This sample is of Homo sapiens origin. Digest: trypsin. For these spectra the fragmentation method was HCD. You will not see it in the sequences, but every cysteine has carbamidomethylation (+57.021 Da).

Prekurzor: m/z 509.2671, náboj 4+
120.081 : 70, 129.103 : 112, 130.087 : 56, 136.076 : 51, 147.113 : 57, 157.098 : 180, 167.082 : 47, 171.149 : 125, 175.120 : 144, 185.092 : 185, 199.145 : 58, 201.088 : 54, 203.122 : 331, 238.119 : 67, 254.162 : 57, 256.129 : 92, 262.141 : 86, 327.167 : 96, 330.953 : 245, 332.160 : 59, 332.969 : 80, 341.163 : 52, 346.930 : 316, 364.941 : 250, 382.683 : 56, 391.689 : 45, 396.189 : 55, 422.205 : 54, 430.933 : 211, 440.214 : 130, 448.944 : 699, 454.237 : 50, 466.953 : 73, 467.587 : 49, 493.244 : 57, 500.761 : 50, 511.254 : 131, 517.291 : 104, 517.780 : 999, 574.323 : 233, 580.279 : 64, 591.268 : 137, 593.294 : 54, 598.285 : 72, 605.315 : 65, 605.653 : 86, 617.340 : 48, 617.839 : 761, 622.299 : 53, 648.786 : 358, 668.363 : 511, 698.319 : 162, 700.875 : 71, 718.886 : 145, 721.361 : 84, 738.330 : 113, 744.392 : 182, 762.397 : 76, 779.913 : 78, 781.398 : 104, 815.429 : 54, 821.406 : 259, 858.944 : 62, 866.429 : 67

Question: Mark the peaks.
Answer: y1 = 175.120 | y7 = 781.398 | y9++ = 517.780 | y10++ = 574.323 | y11++ = 617.839 | y12++ = 668.363 | y13++ = 718.886 | y14++ = 762.397 | b2 = 185.092 | b5 = 440.214 | b6 = 511.254 | b7 = 598.285 | b2-H2O = 167.082 | b5-H2O = 422.205 | b6-H2O = 493.244 | b7-H2O = 580.279 | a2 = 157.098 | PSA-H2O internal = 238.119 | PR internal = 254.162 | PSA internal = 256.129 | PSAA internal = 327.167

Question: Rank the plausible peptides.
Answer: PSPSAASTTSIPRPQ(+0.98)SVGHR
Confidence in the match: almost certain, 99%

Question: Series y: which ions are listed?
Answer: y1, y7, y9, y10, y11, y12, y13 and y14.